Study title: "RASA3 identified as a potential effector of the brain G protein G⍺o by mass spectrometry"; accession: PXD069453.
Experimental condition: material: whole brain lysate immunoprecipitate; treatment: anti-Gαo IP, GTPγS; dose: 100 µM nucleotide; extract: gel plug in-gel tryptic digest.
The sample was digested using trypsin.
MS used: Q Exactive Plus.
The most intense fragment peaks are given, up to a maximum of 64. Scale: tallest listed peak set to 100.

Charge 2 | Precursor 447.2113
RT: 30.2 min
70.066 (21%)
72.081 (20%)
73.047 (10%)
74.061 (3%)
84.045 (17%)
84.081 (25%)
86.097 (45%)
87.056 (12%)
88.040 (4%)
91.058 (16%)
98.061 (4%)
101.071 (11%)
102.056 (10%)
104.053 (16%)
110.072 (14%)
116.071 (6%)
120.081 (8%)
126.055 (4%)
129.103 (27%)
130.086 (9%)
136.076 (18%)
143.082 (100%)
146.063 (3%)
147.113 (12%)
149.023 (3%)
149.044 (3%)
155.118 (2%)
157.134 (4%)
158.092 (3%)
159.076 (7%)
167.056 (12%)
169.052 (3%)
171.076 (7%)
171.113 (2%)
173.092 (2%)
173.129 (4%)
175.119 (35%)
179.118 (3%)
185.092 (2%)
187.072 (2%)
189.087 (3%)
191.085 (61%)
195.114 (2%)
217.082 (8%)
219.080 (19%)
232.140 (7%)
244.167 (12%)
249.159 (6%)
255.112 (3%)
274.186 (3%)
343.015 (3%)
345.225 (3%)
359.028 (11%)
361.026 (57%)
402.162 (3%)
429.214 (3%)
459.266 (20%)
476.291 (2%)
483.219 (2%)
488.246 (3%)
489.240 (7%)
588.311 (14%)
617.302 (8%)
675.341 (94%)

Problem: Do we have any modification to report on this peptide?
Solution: None to report.

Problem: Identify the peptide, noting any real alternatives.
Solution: SMSENAVR (confidence 0.99)

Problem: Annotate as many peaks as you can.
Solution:
- 175.119: y1
- 274.186: y2
- 345.225: y3
- 459.266: y4
- 588.311: y5
- 675.341: y6
- 219.080: b2
- 158.092: y1-NH3
- 191.085: a2
- 402.162: internal-SENA
- 72.081: immonium V
- 84.045: immonium E-H2O
- 87.056: immonium N
- 102.056: immonium E
- 104.053: immonium M

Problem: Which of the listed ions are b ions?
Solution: b2.